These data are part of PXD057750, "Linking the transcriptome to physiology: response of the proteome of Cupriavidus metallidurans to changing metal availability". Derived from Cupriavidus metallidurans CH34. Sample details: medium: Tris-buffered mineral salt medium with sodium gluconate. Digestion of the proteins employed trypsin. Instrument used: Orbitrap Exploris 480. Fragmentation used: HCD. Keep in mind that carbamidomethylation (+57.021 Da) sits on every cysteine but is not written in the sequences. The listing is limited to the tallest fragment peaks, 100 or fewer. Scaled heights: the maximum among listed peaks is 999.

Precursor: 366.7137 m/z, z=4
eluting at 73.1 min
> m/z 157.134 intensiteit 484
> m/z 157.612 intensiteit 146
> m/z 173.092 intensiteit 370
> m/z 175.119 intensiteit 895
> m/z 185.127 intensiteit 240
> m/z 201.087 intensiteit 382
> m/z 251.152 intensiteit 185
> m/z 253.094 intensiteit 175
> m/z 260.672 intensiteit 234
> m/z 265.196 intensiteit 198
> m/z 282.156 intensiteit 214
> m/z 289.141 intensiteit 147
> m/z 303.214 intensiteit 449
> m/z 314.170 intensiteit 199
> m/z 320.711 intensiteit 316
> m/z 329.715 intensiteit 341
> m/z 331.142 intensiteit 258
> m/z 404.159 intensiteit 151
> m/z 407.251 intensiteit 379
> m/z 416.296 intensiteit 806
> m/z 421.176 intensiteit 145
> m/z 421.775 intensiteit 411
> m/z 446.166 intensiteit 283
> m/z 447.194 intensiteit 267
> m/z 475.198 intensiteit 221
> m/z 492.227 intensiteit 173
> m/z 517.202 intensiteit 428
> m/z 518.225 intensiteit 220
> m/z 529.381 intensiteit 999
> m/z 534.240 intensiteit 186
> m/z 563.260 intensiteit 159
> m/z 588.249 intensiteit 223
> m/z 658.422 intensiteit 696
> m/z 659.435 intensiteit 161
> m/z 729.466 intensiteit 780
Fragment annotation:
| m/z | ion |
|---|---|
| 175.119 | y1 +R |
| 303.214 | y2 +K |
| 416.296 | y3 +L |
| 529.381 | y4 +I |
| 265.196 | y4++ |
| 658.422 | y5 +E |
| 329.715 | y5++ |
| 729.466 | y6 +A |
| 421.775 | y7++ +I |
| 320.711 | y5-H2O++ |
| 157.134 | int(AI-CO) |
| 173.092 | int(AE-CO) |
| 185.127 | int(AI) |
| 201.087 | int(AE) |
| 251.152 | int(LH) |
| 253.094 | int(HD) |
| 314.170 | int(IAE) |
Best candidate: NLHDAAIAEILKR 99%
Error: +0.1 ppm
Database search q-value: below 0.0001
Protein match: Aspartate--tRNA(Asp/Asn) ligase (aspS, Q1LRG2)
Neutral mass: 1462.826 Da
Residues whose order the peaks leave open: N1-A6